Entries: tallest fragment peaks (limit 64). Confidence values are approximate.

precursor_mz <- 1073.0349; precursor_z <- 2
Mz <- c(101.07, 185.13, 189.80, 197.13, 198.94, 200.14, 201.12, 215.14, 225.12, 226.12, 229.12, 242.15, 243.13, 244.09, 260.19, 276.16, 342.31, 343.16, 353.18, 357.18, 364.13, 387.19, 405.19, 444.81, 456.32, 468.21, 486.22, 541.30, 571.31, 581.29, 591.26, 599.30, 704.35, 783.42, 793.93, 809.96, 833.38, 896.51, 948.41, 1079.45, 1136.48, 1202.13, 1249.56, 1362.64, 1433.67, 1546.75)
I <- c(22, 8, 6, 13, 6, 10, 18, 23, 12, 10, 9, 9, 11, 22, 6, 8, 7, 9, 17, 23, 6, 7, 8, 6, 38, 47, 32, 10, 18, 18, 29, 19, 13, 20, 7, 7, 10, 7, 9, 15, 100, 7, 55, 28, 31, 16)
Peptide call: none found
Neutral mass: 2144.055 Da

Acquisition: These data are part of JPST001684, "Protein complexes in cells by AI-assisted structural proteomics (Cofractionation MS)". Taxonomy: Bacillus subtilis subsp. subtilis str. 168. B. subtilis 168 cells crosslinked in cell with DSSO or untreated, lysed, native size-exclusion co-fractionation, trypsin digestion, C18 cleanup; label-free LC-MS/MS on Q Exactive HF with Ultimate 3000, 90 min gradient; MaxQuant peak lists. Sample conditions: strain: 168. Proteins were digested with trypsin.